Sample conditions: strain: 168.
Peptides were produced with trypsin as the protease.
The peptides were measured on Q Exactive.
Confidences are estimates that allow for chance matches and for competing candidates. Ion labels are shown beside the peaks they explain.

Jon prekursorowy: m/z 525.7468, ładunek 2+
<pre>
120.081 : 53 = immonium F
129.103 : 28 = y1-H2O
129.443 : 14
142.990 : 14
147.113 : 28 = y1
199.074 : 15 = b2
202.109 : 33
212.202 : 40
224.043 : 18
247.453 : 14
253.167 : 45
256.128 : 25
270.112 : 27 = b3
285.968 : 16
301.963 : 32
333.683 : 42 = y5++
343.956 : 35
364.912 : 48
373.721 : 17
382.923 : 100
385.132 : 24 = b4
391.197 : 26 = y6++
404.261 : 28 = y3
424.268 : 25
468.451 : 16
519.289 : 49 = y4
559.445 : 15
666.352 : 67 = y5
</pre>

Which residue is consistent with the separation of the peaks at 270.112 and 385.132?
The observed gap, 115.020, agrees with the residue mass of aspartate (D), 115.027.

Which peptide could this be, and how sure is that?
{"[Gln->pyro-Glu]-QSADFDRTK": "99%"}

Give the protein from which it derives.
Ribose import binding protein RbsB (rbsB, P36949), residues 195 to 203.